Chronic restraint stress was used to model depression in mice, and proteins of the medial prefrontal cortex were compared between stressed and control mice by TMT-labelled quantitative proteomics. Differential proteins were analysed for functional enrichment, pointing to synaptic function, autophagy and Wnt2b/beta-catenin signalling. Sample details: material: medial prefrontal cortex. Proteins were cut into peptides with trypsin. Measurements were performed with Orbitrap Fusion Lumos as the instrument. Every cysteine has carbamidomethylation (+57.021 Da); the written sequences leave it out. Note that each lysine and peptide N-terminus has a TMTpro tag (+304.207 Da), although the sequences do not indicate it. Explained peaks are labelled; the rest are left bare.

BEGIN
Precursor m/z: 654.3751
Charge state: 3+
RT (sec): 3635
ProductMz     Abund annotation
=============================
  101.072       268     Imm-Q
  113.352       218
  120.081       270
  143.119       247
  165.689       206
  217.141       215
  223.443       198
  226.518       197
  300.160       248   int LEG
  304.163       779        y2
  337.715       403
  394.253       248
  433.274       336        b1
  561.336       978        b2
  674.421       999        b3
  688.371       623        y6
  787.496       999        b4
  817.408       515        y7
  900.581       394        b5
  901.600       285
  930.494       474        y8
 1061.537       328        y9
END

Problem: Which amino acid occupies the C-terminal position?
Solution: R (arginine).

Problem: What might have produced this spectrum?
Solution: QQLLLMLEGLVDER (confident)

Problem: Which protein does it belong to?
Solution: Myomegalin (Pde4dip, Q80YT7), residues 859 to 872.